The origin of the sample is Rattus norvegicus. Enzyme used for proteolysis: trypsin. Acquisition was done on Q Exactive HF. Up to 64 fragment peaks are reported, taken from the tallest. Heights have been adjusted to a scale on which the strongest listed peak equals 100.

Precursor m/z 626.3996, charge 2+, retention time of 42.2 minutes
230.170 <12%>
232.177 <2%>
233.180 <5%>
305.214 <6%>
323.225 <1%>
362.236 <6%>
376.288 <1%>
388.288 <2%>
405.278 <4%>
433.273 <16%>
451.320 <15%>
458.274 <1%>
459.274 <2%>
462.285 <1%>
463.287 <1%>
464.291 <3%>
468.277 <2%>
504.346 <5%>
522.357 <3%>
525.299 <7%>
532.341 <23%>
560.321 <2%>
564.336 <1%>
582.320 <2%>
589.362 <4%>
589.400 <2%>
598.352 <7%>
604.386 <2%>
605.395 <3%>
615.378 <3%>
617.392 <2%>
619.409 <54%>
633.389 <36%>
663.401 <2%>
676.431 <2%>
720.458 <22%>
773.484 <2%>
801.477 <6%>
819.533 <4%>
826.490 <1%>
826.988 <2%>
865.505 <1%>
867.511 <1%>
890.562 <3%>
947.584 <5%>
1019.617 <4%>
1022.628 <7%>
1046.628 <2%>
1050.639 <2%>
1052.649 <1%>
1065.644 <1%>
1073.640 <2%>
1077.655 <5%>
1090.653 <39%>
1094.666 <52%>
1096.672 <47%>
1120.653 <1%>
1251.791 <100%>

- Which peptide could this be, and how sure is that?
  [TMTpro]-GAVTPAK[TMTpro] (high, 99%)

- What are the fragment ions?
  451.320 → y1
522.357 → y2
619.409 → y3
720.458 → y4
819.533 → y5
890.562 → y6
362.236 → b1
433.273 → b2
532.341 → b3
633.389 → b4
801.477 → b6
615.378 → b4-H2O
405.278 → a2
504.346 → a3
605.395 → a4
773.484 → a6
617.392 → p-H2O++
1251.791 → p
305.214 → whole tag

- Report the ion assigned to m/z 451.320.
  Assignment for m/z 451.320: y1, i.e. the last residue (K), charge 1+.

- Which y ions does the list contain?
  y1, y2, y3, y4, y5 and y6.

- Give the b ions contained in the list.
  b1, b2, b3, b4 and b6.